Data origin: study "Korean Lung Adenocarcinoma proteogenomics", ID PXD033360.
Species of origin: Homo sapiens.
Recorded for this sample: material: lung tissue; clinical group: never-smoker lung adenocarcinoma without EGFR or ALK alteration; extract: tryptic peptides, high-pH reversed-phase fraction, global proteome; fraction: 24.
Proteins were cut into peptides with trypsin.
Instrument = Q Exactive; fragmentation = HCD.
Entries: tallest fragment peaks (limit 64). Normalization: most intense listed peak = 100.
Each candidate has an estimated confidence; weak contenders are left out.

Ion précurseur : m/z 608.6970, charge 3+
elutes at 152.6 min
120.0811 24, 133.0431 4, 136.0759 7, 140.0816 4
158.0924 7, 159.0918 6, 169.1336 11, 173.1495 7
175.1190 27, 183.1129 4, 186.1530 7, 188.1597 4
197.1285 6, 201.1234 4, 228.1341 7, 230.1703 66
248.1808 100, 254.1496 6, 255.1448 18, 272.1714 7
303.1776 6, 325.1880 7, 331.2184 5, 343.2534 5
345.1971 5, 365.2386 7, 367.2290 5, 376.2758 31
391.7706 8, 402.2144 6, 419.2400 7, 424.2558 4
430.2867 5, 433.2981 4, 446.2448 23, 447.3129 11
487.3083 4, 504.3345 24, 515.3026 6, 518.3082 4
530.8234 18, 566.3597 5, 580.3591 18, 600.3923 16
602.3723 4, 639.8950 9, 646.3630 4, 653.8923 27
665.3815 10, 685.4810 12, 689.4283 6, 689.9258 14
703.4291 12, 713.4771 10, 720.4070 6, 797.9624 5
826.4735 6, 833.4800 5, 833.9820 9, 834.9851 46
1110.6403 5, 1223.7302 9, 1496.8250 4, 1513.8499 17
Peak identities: 120.08 -> imm. F, 158.09 -> y1-17, 175.12 -> y1, 230.17 -> cleaved tag, 255.14 -> y2-17, 272.17 -> y2, 331.22 -> b1, 402.21 -> y3-17, 419.24 -> y3, 446.24 -> b2, 518.31 -> y4, 530.82 -> b6^2+, 580.36 -> b7^2+, 646.36 -> b4, 653.89 -> b8^2+, 665.38 -> y5, 689.93 -> y10^2+, 703.43 -> b9^2+
Match: (tmt)-TDLSGK(tmt)VFVFPR
Conf.: 99%
Precursor mass error: -1.1 ppm
Bond coverage: 9 of 11
From protein: Serum amyloid P-component (APCS, P02743)
Species: Homo sapiens
Termini: one end was not made by the enzyme
Residues the ladder does not order: L3-S4, G5-K6